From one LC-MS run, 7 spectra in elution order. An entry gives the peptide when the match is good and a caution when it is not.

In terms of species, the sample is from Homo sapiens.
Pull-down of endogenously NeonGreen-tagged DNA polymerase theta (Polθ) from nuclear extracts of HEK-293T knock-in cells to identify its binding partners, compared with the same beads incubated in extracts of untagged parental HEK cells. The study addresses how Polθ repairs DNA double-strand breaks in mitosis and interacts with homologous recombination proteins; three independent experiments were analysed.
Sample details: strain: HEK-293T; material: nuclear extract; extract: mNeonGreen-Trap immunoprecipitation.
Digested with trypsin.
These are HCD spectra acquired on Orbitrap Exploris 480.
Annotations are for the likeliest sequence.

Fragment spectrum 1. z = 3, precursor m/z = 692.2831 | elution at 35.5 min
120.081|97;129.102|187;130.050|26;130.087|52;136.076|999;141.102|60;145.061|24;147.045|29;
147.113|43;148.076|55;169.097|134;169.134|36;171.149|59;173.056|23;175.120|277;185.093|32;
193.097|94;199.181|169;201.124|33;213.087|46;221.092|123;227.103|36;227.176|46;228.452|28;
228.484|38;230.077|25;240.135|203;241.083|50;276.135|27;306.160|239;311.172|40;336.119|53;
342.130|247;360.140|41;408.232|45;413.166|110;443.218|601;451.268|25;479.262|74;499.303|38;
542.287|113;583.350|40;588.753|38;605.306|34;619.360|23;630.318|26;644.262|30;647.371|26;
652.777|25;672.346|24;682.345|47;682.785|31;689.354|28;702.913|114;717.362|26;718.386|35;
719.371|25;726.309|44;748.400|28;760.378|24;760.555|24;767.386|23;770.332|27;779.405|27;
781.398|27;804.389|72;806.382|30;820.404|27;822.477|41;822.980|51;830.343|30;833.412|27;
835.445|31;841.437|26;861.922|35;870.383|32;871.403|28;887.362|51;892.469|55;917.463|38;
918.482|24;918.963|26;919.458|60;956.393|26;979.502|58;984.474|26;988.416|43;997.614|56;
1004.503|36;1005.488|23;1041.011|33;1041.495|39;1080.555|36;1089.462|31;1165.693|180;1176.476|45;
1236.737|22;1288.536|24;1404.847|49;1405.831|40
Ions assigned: 136.08 = Y immonium; 443.22 = y(3); 175.12 = y(1); 306.16 = y(2); 221.09 = b(2); 542.29 = y(4); 120.08 = F immonium; 193.10 = a(2); 336.12 = b(3); 887.36 = y(7); 1176.48 = y(10); 726.31 = y(12)^2+; 988.42 = y(8); 588.75 = y(10)^2+; 1089.46 = y(9); 682.79 = b(14)-H2O^2+; 644.26 = y(11)-NH3^2+; 830.34 = y(6); 276.14 = internal FQ; 956.39 = y(18)^2+; 652.78 = y(11)^2+; 230.08 = internal GDG; 145.06 = internal GS; 173.06 = internal GD
Call: YGDGGSSFQSTTGHC(triox)VHMR (confidence 85%)
Mods: trioxidation on C15
Bonds covered: 14 of 18
Protein match: Heterogeneous nuclear ribonucleoprotein H2 (HNRNPH2, P55795)
Location: 276-294
Organism: Homo sapiens
Order not shown by the fragments: G4-S7, H14-C15

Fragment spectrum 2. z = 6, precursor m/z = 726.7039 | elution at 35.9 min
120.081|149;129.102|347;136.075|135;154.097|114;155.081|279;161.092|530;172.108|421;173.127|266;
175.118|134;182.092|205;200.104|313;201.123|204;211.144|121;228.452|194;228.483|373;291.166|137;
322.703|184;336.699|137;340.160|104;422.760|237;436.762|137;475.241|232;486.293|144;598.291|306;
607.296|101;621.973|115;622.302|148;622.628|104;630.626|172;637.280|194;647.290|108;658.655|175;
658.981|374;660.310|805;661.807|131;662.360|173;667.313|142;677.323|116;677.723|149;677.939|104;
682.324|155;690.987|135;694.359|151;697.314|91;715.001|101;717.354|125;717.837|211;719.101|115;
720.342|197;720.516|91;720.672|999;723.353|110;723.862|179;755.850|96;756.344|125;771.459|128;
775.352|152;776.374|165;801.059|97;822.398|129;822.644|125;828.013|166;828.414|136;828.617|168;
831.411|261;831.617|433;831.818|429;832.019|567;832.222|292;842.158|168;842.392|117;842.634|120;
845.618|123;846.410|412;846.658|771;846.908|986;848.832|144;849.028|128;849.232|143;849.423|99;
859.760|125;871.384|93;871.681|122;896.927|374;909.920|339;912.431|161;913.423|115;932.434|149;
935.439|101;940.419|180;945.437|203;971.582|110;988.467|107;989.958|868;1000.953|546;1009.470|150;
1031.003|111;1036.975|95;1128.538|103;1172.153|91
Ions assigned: 173.13 = a(2); 475.24 = y(3); 201.12 = b(2); 775.35 = y(6); 120.08 = F immonium; 486.29 = b(9)^2+; 436.76 = b(8)^2+; 136.08 = Y immonium; 175.12 = y(1); 661.81 = y(11)^2+; 971.58 = b(9); 647.29 = y(5); 988.47 = y(16)^2+; 1036.98 = y(17)^2+
Call: LSPARHPLVPNQGDHSAHLPRPQQHFLPNQAHQGDHYR isolated at M+2 (confidence 85%)
Mods: none
Bonds covered: 10 of 37
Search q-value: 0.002
Protein match: Angiomotin (AMOT, Q4VCS5)
Location: 331-368
Organism: Homo sapiens
Order not shown by the fragments: L1-S2, P3-L8, P10-R21, Q23-L27, P28-H32, G34-D35, H36-Y37

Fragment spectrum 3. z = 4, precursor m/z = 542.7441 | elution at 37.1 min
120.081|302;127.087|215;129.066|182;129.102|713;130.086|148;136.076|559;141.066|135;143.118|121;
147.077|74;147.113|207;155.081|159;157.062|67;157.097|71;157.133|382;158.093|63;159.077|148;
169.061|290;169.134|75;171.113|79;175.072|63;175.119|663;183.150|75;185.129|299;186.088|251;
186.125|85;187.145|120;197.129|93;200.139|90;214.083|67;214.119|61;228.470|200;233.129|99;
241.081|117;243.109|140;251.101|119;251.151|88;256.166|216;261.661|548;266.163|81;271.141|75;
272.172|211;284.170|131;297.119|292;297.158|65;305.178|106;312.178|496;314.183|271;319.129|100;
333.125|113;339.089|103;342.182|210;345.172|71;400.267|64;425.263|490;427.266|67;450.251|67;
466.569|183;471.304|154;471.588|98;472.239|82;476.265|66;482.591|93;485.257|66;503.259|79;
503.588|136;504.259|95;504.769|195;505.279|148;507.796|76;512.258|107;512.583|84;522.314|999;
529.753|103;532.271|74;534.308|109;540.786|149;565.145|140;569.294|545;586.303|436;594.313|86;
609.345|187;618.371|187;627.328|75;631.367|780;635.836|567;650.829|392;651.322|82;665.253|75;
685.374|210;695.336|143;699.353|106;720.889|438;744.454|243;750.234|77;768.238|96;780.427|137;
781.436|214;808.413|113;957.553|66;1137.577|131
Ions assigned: 522.31 = y(4); 175.12 = y(1); 136.08 = Y immonium; 261.66 = y(4)^2+; 312.18 = y(2); 425.26 = y(3); 609.35 = y(5); 565.15 = b(5)-H2O; 305.18 = y(5)^2+; 529.75 = y(9)^2+; 339.09 = b(3); 768.24 = b(7); 472.24 = y(8)^2+; 750.23 = b(7)-H2O; 158.09 = y(1)-NH3
Call: EGQEDQGLTKDYGNSPLHR and an aluminium ion in place of three protons (+23.958 Da), position not fixed by the fragments (confidence 90%)
Protein match: Polypyrimidine tract-binding protein 1 (PTBP1, P26599)
Location: 445-463
Organism: Homo sapiens

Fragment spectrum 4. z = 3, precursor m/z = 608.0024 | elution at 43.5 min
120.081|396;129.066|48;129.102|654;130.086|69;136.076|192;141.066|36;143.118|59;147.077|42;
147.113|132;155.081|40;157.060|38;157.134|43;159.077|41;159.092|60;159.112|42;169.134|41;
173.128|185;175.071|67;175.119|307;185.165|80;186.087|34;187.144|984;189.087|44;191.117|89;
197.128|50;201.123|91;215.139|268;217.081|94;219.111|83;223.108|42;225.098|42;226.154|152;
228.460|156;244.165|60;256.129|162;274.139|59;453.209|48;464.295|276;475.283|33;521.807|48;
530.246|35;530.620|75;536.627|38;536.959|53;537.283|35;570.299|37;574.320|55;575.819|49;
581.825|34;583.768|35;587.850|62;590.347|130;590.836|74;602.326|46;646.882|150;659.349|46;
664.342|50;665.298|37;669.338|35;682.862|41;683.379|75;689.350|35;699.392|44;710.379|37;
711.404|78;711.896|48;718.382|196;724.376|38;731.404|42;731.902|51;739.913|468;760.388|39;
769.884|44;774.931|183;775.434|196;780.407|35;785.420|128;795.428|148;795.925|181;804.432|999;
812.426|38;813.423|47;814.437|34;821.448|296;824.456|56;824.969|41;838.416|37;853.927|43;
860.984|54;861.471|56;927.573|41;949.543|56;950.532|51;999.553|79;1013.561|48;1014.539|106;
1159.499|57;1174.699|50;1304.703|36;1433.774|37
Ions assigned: 804.43 = y(7)-NH3; 175.12 = y(1); 821.45 = y(7); 775.43 = y(14)^2+ M+1; 718.38 = y(13)^2+; 136.08 = Y immonium; 774.93 = y(14)^2+; 256.13 = b(3)-H2O; 175.07 = b(2); 587.85 = y(10)^2+; 274.14 = b(3); 949.54 = y(8); 1174.70 = y(10); 602.33 = p-NH3^3+; 147.08 = a(2); 682.86 = y(12)^2+; 157.06 = b(2)-H2O; 475.28 = y(8)^2+
Call: SSVLASCPKKPVSSYLR (confidence 99%)
Mods: none
Bonds covered: 8 of 16
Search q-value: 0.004
Protein match: Transcription factor A, mitochondrial (TFAM, Q00059)
Location: 43-59
Organism: Homo sapiens
Order not shown by the fragments: S6-C7, P8-K9, P11-L16

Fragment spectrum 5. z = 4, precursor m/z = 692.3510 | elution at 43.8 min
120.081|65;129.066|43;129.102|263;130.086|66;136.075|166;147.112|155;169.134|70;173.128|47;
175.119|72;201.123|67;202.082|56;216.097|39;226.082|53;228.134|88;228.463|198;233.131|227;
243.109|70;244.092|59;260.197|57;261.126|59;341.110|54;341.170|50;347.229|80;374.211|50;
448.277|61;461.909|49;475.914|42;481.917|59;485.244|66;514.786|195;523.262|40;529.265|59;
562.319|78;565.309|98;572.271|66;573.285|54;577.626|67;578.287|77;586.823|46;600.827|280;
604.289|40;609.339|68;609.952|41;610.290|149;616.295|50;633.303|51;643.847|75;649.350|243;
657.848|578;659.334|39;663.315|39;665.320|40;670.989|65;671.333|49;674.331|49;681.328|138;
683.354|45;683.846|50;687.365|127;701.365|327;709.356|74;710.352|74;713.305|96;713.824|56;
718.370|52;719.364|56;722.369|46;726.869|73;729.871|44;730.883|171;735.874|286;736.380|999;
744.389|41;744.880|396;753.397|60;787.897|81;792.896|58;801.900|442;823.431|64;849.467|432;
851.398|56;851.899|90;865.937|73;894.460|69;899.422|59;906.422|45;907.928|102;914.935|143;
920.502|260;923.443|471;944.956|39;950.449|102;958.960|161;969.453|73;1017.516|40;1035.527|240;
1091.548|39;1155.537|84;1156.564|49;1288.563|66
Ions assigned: 736.38 = y(7); 657.85 = b(12)^2+; 923.44 = b(17)^2+; 801.90 = b(15)^2+; 849.47 = y(8); 744.88 = b(14)^2+; 701.37 = b(13)^2+; 735.87 = b(14)-H2O^2+; 600.83 = b(11)^2+; 129.10 = y(1)-H2O; 920.50 = y(9); 649.35 = y(6); 1035.53 = y(10); 514.79 = b(9)^2+; 958.96 = b(18)^2+; 147.11 = y(1); 914.94 = b(17)-NH3^2+; 950.45 = b(18)-NH3^2+; 565.31 = b(10)^2+; 347.23 = y(3); 562.32 = y(5); 865.94 = b(16)^2+; 243.11 = internal NQ; 577.63 = b(16)^3+; 201.12 = internal LS; 130.09 = y(1)-NH3; 120.08 = F immonium; 448.28 = y(4); 244.09 = internal QD; 792.90 = b(15)-H2O^2+; 260.20 = y(2); 719.36 = y(7)-NH3; 202.08 = internal NS; 718.37 = y(7)-H2O; 173.13 = internal LS-CO; 1017.52 = y(10)-H2O; 216.10 = internal NT
Call: GRVLFRPSDTANSSNQDALSSNTSLK isolated at M+1 (confidence 99%)
Mods: none
Bonds covered: 17 of 25
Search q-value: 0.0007
Protein match: ER membrane protein complex subunit 5 (MMGT1, Q8N4V1)
Location: 97-122
Organism: Homo sapiens
Order not shown by the fragments: G1-D9

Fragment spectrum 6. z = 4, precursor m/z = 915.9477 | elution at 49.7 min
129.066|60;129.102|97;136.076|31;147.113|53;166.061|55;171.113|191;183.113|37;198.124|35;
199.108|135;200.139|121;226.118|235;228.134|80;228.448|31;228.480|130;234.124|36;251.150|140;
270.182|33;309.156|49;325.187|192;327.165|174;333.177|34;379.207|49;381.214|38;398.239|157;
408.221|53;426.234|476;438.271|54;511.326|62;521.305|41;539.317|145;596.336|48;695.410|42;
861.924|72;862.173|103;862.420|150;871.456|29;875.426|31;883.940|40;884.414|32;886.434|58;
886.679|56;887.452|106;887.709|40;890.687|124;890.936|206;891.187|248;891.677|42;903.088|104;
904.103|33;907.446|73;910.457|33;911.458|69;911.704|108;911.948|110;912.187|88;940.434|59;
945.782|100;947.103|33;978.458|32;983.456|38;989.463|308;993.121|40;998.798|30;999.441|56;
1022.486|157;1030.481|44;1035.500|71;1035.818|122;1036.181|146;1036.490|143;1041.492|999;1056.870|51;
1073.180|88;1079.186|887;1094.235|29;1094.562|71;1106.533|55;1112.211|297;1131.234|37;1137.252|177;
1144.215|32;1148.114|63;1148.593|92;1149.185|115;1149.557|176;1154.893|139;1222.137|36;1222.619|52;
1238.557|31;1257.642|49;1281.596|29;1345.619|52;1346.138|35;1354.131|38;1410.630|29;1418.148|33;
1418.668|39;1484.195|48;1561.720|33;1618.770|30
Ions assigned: 1041.49 = y(29)^3+; 1079.19 = y(30)^3+; 426.23 = b(4); 989.46 = y(27)^3+; 1112.21 = y(31)^3+; 891.19 = y(33)^4+ M+2; 226.12 = internal PQ; 890.94 = y(33)^4+ M+1; 325.19 = internal PQV; 171.11 = a(2); 1149.56 = b(11)-H2O; 327.17 = b(3); 398.24 = a(4); 1022.49 = y(28)^3+; 539.32 = b(5); 1154.89 = y(32)^3+; 199.11 = b(2); 890.69 = y(33)^4+; 200.14 = internal QV-CO; 911.95 = p-NH3^4+ M+1; 911.70 = p-NH3^4+; 129.10 = y(1)-H2O; 228.13 = internal QV; 911.46 = p-H2O^4+; 511.33 = a(5); 129.07 = internal AG; 940.43 = y(26)^3+; 438.27 = internal PQVI; 408.22 = b(4)-H2O; 147.11 = y(1); 309.16 = b(3)-H2O; 596.34 = b(6); 1030.48 = y(9); 695.41 = b(7); 521.31 = b(5)-H2O; 1346.14 = y(25)^2+; 198.12 = internal PQ-CO; 333.18 = y(3); 270.18 = internal VIG; 1561.72 = y(29)^2+; 136.08 = Y immonium
Call: TPQVIGVM(ox)QS(-h2o)QNSSAGNRGPRPLEQVTCYKCGEK (confidence 10%); TPQVIGVM(ox)QSQNS(-h2o)SAGNRGPRPLEQVTCYKCGEK (confidence 10%); TPQVIGVM(ox)QSQNSS(-h2o)AGNRGPRPLEQVTCYKCGEK (confidence 10%); TPQVIGVM(ox)QSQNSSAGNRGPRPLE(-h2o)QVTCYKCGEK (confidence 10%)

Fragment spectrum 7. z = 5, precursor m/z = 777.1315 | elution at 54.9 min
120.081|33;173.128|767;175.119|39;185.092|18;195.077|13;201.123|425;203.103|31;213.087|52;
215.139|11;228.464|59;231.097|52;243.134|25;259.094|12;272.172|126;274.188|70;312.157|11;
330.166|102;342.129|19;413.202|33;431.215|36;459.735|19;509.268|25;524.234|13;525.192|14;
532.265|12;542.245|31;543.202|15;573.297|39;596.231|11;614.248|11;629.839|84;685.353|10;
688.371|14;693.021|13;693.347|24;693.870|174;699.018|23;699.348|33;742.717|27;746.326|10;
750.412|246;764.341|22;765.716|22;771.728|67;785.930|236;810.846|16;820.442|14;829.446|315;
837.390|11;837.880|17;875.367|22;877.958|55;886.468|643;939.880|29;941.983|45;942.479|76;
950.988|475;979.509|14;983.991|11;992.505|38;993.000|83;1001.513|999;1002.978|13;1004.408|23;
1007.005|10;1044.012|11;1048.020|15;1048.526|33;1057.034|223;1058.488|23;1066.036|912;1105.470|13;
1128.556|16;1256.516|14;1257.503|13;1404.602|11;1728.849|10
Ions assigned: 272.17 = y(2); 175.12 = y(1); 120.08 = F immonium; 939.88 = b(16)^2+; 1004.41 = b(17)^2+; 875.37 = b(15)^2+; 764.34 = y(13)^2+; 837.88 = y(14)^2+; 810.85 = b(14)^2+; 837.39 = y(7); 746.33 = b(13)^2+
Call: KSSVMRENEN(deam)GEEEEEEAEFGEEDLFHQQGDPR (confidence 70%); KSSVMREN(deam)ENGEEEEEEAEFGEEDLFHQQGDPR (confidence 15%)
Protein match: Lamin-B2 (LMNB2, Q03252)
Location: 579-611
Organism: Homo sapiens